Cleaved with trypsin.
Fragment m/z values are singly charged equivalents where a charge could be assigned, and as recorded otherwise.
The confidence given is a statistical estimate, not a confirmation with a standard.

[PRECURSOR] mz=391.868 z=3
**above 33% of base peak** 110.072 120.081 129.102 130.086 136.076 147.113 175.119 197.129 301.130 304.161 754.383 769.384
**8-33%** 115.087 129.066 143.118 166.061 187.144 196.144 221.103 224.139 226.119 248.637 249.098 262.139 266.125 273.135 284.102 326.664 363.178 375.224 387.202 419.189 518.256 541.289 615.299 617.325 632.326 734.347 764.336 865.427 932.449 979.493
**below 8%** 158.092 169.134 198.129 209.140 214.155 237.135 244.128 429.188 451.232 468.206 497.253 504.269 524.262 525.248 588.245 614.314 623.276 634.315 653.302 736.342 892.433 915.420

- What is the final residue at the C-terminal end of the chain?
  K, that is, lysine.

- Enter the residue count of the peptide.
  9 amino acid residues.

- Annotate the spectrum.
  {"imm. H": 110.07, "y1-H2O": 129.10, "y1-NH3": 130.09, "imm. Y": 136.08, "y1": 147.11, "a2": 214.16, "b2-H2O": 224.14, "y2-H2O": 244.13, "y2": 262.14, "b5-H2O++": 326.66, "y3": 375.22, "b3-H2O": 387.20, "int YHQ": 429.19, "y4": 504.27, "b4-H2O": 524.26, "b4-NH3": 525.25, "y5-H2O": 614.31, "y5-NH3": 615.30, "y5": 632.33, "b5-NH3": 653.30, "y6": 769.38, "y7-NH3": 915.42, "y7": 932.45}

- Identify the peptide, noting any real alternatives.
  QIYHQELDK
Confidence: firm

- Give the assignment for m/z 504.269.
  What appears at m/z 504.269 is y4, namely the last 4 residues (ELDK), charge 1+.

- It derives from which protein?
  Homeobox protein extradenticle (SFRICE_000288, A0A2H1VA77, Spodoptera frugiperda), residues 155 to 163 (not unique: other genes encoding it, 2).